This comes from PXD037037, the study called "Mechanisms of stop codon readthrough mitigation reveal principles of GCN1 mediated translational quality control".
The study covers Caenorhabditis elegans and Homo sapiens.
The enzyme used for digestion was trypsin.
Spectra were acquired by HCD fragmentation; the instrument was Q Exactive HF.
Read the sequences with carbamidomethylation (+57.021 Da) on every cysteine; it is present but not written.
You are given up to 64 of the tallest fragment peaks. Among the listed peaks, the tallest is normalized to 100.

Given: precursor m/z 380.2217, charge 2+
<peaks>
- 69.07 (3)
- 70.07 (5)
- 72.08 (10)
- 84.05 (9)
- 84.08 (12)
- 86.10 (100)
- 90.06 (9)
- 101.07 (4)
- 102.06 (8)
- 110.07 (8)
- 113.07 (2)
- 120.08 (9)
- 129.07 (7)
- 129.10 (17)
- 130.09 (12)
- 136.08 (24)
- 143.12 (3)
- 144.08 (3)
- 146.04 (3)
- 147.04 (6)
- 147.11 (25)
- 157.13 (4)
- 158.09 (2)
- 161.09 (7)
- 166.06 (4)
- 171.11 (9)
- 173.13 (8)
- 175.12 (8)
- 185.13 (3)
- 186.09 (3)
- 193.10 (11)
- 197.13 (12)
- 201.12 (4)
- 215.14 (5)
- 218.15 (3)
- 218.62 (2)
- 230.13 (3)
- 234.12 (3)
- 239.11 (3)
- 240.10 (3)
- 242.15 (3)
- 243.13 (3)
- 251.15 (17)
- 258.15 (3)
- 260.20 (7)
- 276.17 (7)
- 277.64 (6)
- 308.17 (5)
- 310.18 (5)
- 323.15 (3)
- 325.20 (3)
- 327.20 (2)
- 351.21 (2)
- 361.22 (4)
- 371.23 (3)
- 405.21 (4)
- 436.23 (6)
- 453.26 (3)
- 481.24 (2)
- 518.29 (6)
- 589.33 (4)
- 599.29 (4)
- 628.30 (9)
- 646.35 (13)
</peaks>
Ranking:
- LGAIETR, probability 0.50
- LGALETR, probability 0.50
The sequence fits with Ile and with Leu.
Neutral mass: 758.429 Da
Peaks accounted for for the leading candidate:
84.05 imm. E-H2O
86.10 imm. L/I
102.06 imm. E
143.12 a2
158.09 y1-NH3
171.11 b2
175.12 y1
242.15 b3
276.17 y2
405.21 y3
518.29 y4
589.33 y5
646.35 y6